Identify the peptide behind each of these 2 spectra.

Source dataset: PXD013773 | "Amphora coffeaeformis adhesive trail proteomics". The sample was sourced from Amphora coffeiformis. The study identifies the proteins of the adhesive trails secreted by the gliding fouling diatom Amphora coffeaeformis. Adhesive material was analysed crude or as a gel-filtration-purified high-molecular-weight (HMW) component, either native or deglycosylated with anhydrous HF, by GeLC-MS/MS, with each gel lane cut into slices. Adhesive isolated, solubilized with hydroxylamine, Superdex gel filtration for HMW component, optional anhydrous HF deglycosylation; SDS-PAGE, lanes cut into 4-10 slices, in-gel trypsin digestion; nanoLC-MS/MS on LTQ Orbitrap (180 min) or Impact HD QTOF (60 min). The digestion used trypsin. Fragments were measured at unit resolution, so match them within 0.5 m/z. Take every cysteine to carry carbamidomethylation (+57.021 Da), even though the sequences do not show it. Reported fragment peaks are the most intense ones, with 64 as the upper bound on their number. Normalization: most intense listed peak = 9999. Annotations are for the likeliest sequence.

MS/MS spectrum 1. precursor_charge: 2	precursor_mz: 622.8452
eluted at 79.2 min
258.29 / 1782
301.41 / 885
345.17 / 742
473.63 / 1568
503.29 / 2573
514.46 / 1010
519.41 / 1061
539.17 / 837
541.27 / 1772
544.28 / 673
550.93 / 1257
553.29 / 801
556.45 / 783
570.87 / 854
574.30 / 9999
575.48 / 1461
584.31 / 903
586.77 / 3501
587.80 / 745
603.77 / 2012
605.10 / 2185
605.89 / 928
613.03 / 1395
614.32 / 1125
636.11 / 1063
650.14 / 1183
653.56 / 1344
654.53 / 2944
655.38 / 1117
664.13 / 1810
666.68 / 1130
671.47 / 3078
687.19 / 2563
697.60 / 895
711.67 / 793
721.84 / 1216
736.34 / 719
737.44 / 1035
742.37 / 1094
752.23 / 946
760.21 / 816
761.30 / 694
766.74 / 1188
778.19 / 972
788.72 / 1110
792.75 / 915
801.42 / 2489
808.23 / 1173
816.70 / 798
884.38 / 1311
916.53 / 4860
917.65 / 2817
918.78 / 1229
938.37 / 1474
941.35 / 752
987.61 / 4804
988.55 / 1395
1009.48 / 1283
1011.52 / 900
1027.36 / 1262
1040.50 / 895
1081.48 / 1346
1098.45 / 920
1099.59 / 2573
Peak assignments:
y5 503.29
y6 +A 574.30
y8 +NI 801.42
y9 +D 916.53
y10 +A 987.61
y11^2 +L 550.93
b3 +SGL 258.29
b7 671.47
b8 +A 742.37
b11 +TLA 1027.36
b12 +A 1098.45
y6-H2O 556.45
b6-NH3 541.27
b11-H2O 1009.48
b12-NH3 1081.48
y6 iso1 575.48
y9 iso1 917.65
y10 iso1 988.55
Proposed peptides:
  SGLADNIATLAAK 99%

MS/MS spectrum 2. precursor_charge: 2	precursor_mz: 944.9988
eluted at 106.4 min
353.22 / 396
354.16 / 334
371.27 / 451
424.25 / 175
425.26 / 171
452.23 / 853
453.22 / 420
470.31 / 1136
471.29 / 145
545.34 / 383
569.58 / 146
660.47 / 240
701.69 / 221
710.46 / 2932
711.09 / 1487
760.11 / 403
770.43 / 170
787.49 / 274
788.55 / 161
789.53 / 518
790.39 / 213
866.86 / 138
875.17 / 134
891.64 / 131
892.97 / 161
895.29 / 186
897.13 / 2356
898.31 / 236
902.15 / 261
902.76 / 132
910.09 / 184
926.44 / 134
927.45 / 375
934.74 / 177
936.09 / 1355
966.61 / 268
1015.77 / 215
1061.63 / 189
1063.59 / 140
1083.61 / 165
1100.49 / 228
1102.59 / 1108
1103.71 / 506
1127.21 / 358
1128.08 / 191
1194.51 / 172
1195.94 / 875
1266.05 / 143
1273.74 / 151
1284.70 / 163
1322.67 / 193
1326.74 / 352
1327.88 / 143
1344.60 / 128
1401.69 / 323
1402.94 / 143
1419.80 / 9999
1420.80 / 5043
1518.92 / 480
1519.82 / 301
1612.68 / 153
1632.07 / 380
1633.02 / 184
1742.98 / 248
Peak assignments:
y5 545.34
y6 +D 660.47
y7 +E 789.53
y9 +LL 1015.77
y10 +S 1102.59
y13 +PGY 1419.80
y13^2 710.46
y14 +V 1518.92
y14^2 760.11
y15 +I 1632.07
b3 +QEI 371.27
b4 +V 470.31
b7 +PGY 787.49
b10 +SLL 1100.49
b3-H2O 353.22
b4-H2O 452.23
b12-H2O 1326.74
precursor-H2O^2 936.09
b7 iso1 788.55
y7 iso1 790.39
y10 iso1 1103.71
b12-H2O iso1 1327.88
y13 iso1 1420.80
y14 iso1 1519.82
y15 iso1 1633.02
Proposed peptides:
  QEIVPGYSLLEDGEVLK 99%